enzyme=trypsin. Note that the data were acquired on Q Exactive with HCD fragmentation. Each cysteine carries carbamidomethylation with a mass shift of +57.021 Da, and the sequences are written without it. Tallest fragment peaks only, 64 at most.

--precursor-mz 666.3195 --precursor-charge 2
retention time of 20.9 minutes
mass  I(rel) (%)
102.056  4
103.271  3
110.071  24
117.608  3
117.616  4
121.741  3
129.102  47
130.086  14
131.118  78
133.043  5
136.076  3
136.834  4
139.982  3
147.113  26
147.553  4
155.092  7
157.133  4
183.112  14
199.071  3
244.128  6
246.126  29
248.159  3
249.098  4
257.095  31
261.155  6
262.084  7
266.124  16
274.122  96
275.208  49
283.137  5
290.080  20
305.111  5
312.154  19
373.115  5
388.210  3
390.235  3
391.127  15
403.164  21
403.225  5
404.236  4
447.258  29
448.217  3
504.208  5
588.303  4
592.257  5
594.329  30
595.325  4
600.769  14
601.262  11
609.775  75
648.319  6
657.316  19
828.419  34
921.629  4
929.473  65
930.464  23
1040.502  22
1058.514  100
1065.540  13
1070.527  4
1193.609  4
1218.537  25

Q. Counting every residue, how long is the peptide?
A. A total of 11 residues.

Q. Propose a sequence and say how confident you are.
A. LCETYAFGDKK
Estimated probability: 99%

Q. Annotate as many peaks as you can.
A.
* 102.056 = imm(E)
* 129.102 = y1-H2O
* 130.086 = y1-NH3
* 133.043 = imm(C(cam))
* 136.076 = imm(Y)
* 147.113 = y1
* 244.128 = internal-DK
* 246.126 = a2
* 262.084 = internal-CE-CO
* 274.122 = b2
* 275.208 = y2
* 290.080 = internal-CE
* 373.115 = internal-CET-H2O
* 390.235 = y3
* 391.127 = internal-CET
* 403.164 = b3
* 447.258 = y4
* 448.217 = internal-FGDK
* 504.208 = b4
* 594.329 = y5
* 600.769 = y10-H2O^2
* 601.262 = y10-NH3^2
* 609.775 = y10^2
* 657.316 = prec-H2O^2
* 828.419 = y7
* 929.473 = y8
* 1040.502 = y9-H2O
* 1058.514 = y9
* 1218.537 = y10

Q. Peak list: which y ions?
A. y1, y2, y3, y4, y5, y7, y8, y9 and y10.

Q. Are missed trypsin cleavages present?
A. 1 in total, after K10.

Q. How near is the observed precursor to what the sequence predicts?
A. The error is +1.3 ppm relative to the theoretical m/z of 666.3186.

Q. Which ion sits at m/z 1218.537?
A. m/z 1218.537 is identified as y10, representing the last 10 residues (CETYAFGDKK), charge 1+.